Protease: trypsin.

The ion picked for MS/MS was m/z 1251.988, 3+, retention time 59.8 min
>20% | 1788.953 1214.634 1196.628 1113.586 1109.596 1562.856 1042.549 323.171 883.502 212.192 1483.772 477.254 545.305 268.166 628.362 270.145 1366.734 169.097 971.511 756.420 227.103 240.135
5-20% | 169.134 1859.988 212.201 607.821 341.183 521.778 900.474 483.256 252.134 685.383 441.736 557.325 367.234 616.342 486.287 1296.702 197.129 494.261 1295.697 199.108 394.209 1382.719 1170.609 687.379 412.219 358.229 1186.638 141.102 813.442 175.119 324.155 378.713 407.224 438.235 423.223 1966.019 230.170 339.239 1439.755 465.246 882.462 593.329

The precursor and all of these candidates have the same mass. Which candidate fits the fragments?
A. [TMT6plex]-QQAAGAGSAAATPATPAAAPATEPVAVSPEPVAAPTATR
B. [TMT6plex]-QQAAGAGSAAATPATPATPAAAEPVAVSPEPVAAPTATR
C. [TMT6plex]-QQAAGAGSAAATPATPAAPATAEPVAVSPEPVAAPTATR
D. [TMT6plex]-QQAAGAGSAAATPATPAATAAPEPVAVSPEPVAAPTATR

Option D: [TMT6plex]-QQAAGAGSAAATPATPAATAAPEPVAVSPEPVAAPTATR.

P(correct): 99%
Ions assigned: 175.119 [y1] | 545.305 [y5] | 616.342 [y6] | 687.379 [y7] | 883.502 [y9] | 1109.596 [y11] | 1196.628 [y12] | 1295.697 [y13] | 1366.734 [y14] | 1562.856 [y16] | 1788.953 [y18] | 1859.988 [y19] | 1186.638 [y25++] | 358.229 [b1] | 486.287 [b2] | 557.325 [b3] | 628.362 [b4] | 685.383 [b5] | 756.420 [b6] | 813.442 [b7] | 900.474 [b8] | 971.511 [b9] | 1042.549 [b10] | 1113.586 [b11] | 1214.634 [b12] | 1382.719 [b14] | 1483.772 [b15] | 1966.019 [b21] | 882.462 [b8-H2O] | 141.102 [internal PA-CO] | 169.097 [internal PA] | 169.134 [internal PV-CO] | 197.129 [internal PV] | 199.108 [internal TP] | 227.103 [internal PE] | 240.135 [internal PAA] | 252.134 [internal ATP-H2O] | 268.166 [internal PVA] | 270.145 [internal ATP] | 324.155 [internal PEP] | 341.183 [internal AATP] | 367.234 [internal PVAV] | 412.219 [internal PAATA] | 423.223 [internal PEPV] | 438.235 [internal PATPA] | 483.256 [internal PAATAA] | 494.261 [internal PEPVA] | 593.329 [internal PEPVAV] | 230.170 [intact tag] | 1296.702 [y13 isotope]